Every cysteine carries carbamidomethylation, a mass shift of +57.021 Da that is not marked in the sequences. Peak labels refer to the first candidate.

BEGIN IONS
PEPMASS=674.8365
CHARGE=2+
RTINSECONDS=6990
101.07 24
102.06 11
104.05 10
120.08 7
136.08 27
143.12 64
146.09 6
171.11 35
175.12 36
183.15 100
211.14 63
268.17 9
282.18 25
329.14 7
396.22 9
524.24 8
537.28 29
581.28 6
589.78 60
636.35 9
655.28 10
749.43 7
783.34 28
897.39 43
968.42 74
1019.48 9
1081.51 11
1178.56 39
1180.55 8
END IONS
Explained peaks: immonium M at 104.05, immonium F at 120.08, a2+ at 143.12, b2+ at 171.11, y1+ at 175.12, int PL-CO at 183.15, int PL at 211.14, b3+ at 268.17, int PLA at 282.18, int PLAN at 396.22, y4+ at 524.24, y11-NH3++ at 581.28, y11++ at 589.78, y5+ at 655.28, y7+ at 783.34, y8+ at 897.39, y9+ at 968.42, y10+ at 1081.51, y11+ at 1178.56
Assignment: AVPLANGAMSFDR (99%)
PTMs: none
Elemental formula: C58H93N17O18S
Precursor mass error: -1.5 ppm
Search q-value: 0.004
Stretches of unproven order: A1-V2, G7-A8, S10-D12

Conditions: The sample: organism: Thalassiosira pseudonana; strain: CCMP1335; material: whole cells; treatment: zinc added (no cobalt); time: log phase; medium: EDTA-buffered trace metal seawater medium. Protein digestion was performed with trypsin. Source instrument: Q Exactive.